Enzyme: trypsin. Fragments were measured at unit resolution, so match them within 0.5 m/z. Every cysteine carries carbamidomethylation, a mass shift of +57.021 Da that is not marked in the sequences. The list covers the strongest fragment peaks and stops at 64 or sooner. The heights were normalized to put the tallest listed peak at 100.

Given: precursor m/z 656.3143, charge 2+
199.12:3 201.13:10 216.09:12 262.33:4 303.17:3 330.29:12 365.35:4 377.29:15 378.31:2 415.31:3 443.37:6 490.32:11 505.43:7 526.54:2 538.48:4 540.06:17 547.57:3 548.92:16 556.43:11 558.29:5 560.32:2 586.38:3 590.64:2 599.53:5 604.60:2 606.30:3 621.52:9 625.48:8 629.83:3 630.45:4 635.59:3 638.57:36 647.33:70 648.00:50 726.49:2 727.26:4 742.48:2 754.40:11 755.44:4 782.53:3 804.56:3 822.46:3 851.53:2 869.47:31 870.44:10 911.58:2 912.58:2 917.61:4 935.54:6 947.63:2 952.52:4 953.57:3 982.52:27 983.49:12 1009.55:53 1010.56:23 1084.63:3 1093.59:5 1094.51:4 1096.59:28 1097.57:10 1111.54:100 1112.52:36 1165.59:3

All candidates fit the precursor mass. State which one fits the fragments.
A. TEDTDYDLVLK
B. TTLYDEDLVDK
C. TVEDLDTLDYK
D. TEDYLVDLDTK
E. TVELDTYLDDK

Candidate E, TVELDTYLDDK. In terms of matched b and y ions, the counts are 2 for A, 2 for B, 10 for C, 1 for D and 15 for E.

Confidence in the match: probable
Peak labels: b2 (201.13) | y2 (262.33) | b3 (330.29) | y3 (377.29) | y3+i (378.31) | a4 (415.31) | b4 (443.37) | y4 (490.32) | y9²⁺ (556.43) | b5 (558.29) | precursor-H2O²⁺ (647.33) | y6 (754.40) | y6+i (755.44) | b7-H2O (804.56) | b7 (822.46) | y7-H2O (851.53) | y7 (869.47) | y7+i (870.44) | b8-H2O (917.61) | b8 (935.54) | y8 (982.52) | y8+i (983.49) | y9-H2O (1093.59) | y9 (1111.54) | y9+i (1112.52) | b10 (1165.59)